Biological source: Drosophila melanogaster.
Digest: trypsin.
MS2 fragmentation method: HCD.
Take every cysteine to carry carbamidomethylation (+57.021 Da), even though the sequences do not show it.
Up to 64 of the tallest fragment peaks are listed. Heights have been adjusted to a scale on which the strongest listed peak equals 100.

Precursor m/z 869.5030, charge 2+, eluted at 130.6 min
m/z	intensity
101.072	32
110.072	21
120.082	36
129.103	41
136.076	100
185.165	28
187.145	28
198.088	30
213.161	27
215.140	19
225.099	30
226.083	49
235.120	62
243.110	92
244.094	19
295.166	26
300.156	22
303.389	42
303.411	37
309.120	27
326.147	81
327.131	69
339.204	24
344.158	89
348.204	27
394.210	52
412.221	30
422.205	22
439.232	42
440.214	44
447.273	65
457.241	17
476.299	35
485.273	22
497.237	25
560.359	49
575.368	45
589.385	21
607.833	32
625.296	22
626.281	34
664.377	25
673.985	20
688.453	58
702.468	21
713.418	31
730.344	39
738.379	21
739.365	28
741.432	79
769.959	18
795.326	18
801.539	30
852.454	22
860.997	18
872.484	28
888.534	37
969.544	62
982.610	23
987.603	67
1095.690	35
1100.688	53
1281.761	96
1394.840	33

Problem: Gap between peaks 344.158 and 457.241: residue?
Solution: With a residue mass of 113.084, leucine or isoleucine (L/I) matches the gap of 113.083.

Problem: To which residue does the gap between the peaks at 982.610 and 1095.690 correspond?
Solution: A gap of 113.080 fits leucine or isoleucine (L/I), residue mass 113.084.

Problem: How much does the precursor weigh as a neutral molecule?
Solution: 1736.991 Da, from (m/z − 1.00728) × 2.

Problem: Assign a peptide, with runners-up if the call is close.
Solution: QNTIGELLKPHLVIY
Match confidence: 99%
Lower-ranked matches: none found

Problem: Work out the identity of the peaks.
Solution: y2 +IY = 295.166; y6 = 741.432; y8 +LK = 982.610; y9 +L = 1095.690; y11 +GE = 1281.761; y12 +I = 1394.840; b2 +QN = 243.110; b3 +T = 344.158; b4 +I = 457.241; b2-H2O = 225.099; b2-NH3 = 226.083; b3-H2O = 326.147; b3-NH3 = 327.131; b4-H2O = 439.232; b4-NH3 = 440.214; b5-NH3 = 497.237; b6-H2O = 625.296; b6-NH3 = 626.281; b7-H2O = 738.379; b7-NH3 = 739.365; b8-NH3 = 852.454; b11-NH3++ = 607.833; b12-NH3++ = 664.377; b13-H2O++ = 713.418; b14-H2O++ = 769.959; a1 = 101.072; internal LV-CO = 185.165; internal TI-CO = 187.145; internal LV = 213.161; internal TI = 215.140; internal PH = 235.120; internal IGE = 300.156; internal PHL = 348.204; internal PHLV = 447.273; internal LKPH = 476.299; internal PHLVI = 560.359; immonium H = 110.072; immonium Y = 136.076

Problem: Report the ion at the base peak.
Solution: The signal at m/z 136.076 corresponds to immonium Y, namely the immonium ion of tyrosine.

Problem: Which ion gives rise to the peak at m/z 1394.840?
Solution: The peak at m/z 1394.840 is y12: the last 12 residues (IGELLKPHLVIY), charge 1+.